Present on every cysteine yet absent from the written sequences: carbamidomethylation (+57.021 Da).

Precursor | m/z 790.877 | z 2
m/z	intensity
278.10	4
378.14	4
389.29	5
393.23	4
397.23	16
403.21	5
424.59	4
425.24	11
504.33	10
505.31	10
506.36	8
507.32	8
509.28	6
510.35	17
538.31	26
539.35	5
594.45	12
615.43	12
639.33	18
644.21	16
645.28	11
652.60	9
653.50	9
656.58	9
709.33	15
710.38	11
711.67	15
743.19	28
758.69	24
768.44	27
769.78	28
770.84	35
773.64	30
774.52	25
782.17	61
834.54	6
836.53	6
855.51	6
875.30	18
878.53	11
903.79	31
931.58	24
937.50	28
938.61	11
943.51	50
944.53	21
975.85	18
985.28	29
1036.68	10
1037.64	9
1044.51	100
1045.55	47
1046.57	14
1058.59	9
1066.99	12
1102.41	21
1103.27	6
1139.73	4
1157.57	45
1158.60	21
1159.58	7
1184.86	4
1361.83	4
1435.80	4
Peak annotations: -
Top hit: not identified

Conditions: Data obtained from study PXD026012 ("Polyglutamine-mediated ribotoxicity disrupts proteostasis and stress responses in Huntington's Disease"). Organisms in this study: Homo sapiens and Mus musculus. enzyme=trypsin. Low-resolution MS/MS; allow 0.5 m/z on fragment masses.